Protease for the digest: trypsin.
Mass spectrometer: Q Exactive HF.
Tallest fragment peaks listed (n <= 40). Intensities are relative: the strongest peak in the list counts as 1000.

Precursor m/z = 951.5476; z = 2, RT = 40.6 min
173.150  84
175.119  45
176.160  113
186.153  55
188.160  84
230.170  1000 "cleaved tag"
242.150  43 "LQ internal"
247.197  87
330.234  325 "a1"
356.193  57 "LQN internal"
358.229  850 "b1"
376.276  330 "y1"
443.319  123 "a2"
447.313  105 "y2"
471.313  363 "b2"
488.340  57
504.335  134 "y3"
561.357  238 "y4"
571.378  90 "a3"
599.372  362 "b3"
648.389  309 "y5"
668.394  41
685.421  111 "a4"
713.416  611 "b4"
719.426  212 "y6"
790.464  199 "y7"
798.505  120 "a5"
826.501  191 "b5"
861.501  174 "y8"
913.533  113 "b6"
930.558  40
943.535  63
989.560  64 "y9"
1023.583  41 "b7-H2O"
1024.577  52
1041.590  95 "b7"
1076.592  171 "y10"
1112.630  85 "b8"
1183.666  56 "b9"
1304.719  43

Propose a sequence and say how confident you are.
[TMT6plex]-QLQNISQAAASGGAK[TMT6plex]
Confidence: 99%
Alternatives: none close

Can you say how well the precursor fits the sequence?
With a calculated m/z of 951.5441, the error comes to +3.7 ppm.

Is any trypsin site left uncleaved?
No site was missed.

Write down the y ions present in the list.
y1, y2, y3, y4, y5, y6, y7, y8, y9 and y10.

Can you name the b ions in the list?
b1, b2, b3, b4, b5, b6, b7, b8 and b9.